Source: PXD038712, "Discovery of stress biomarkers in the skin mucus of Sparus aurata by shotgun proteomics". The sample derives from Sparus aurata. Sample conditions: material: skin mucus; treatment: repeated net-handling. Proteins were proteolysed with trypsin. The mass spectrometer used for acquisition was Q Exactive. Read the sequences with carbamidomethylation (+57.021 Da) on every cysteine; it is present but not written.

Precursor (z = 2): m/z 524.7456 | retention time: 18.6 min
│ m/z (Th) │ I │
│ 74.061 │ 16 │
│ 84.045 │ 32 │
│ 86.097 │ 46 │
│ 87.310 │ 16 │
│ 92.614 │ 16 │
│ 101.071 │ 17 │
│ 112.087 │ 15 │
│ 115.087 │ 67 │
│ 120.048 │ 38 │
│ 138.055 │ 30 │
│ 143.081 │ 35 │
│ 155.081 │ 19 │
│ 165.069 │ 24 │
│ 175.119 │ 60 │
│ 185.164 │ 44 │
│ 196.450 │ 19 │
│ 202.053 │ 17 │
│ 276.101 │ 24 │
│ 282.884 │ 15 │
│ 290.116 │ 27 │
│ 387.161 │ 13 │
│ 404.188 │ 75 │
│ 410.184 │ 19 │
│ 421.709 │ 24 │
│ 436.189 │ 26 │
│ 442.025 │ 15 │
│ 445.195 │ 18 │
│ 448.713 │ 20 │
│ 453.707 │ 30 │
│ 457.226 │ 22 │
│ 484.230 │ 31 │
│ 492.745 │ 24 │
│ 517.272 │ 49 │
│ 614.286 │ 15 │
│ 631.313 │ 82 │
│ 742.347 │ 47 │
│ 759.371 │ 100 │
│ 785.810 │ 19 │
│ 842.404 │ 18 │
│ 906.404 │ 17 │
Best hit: AAM(ox)QNLNDR
Reliability: near certain
Formula: C40H69N15O16S
Calculated mass: 1047.4767 Da
Cleavages seen: 6 of 8
From protein: Keratin, type I cytoskeletal 13-like (LOC115575999, A0A671WD04)
Protein positions: 76-84
Measured neutral mass: 1047.477 Da
Peak identities:
| m/z | ion |
|---|---|
| 84.045 | imm Q-17 |
| 86.097 | imm L/I |
| 101.071 | imm Q |
| 112.087 | imm R-17 |
| 115.087 | a2 |
| 143.081 | b2 |
| 175.119 | y1 |
| 276.101 | int. M(ox)Q |
| 290.116 | b3 |
| 387.161 | y3-17 |
| 404.188 | y3 |
| 421.709 | y7-64^2 |
| 445.195 | y7-17^2 |
| 453.707 | y7^2 |
| 492.745 | p-64^2 |
| 517.272 | y4 |
| 614.286 | y5-17 |
| 631.313 | y5 |
| 742.347 | y6-17 |
| 759.371 | y6 |
| 842.404 | y7-64 |
| 906.404 | y7 |